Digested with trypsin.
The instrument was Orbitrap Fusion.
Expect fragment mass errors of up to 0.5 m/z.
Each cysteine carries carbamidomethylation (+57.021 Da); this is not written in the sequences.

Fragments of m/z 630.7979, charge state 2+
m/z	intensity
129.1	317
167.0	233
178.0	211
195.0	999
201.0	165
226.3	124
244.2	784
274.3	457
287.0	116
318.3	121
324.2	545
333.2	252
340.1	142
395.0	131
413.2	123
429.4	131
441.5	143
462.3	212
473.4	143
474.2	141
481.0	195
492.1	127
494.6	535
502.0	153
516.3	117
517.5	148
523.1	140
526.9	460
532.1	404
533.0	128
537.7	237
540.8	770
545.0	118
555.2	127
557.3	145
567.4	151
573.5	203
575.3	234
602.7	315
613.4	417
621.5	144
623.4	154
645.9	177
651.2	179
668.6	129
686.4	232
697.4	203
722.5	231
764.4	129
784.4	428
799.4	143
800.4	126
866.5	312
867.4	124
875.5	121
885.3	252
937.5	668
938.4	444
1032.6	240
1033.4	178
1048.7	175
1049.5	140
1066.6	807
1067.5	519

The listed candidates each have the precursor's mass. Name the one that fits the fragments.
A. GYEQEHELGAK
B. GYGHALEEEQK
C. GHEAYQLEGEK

GHEAYQLEGEK (C). Matched b and y fragment ions: 3 for A, 5 for B and 13 for C.

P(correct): 99%
Labelled peaks:
129.1: y1-H2O
195.0: b2
324.2: b3
333.2: y3
462.3: y4
557.3: y5-H2O
575.3: y5
602.7: y10++
686.4: b6
799.4: b7
866.5: y7
867.4: y7 13C
937.5: y8
938.4: y8 13C
1066.6: y9
1067.5: y9 13C